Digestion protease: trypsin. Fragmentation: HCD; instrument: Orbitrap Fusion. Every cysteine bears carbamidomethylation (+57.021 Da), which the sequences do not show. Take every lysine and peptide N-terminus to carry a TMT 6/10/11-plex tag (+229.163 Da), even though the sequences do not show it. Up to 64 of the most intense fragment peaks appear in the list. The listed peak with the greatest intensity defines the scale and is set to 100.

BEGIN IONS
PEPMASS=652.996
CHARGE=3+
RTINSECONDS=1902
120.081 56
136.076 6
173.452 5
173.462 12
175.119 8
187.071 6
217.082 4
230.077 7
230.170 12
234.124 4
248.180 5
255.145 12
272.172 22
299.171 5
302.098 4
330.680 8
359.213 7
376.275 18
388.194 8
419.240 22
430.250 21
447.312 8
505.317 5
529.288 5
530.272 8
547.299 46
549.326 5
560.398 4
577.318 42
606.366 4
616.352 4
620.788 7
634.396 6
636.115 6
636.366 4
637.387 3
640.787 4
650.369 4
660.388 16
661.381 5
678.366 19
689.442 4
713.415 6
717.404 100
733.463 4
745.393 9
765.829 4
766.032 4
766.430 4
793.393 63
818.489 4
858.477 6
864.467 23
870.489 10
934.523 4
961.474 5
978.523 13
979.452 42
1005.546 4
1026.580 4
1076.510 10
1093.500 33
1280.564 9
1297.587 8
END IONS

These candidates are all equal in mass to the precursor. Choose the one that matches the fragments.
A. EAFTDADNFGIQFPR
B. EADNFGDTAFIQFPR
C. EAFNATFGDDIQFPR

Answer: A
Ion types: b and y; matched: 16 for A, 8 for B and 9 for C.

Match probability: 99%
Fragment assignments:
- 175.119: y(1)+
- 272.172: y(2)+
- 419.240: y(3)+
- 547.299: y(4)+
- 660.388: y(5)+
- 717.404: y(6)+
- 864.467: y(7)+
- 978.523: y(8)+
- 359.213: b(1)+
- 430.250: b(2)+
- 577.318: b(3)+
- 678.366: b(4)+
- 793.393: b(5)+
- 979.452: b(7)+
- 1093.500: b(8)+
- 1297.587: b(10)+
- 255.145: y(2)-NH3+
- 529.288: y(4)-H2O+
- 530.272: y(4)-NH3+
- 1076.510: y(9)-NH3+
- 1280.564: b(10)-NH3+
- 549.326: a(3)+
- 650.369: a(4)+
- 187.071: int DA
- 217.082: int TD
- 230.077: int DN
- 299.171: int GIQ
- 302.098: int DAD
- 120.081: imm F
- 230.170: whole tag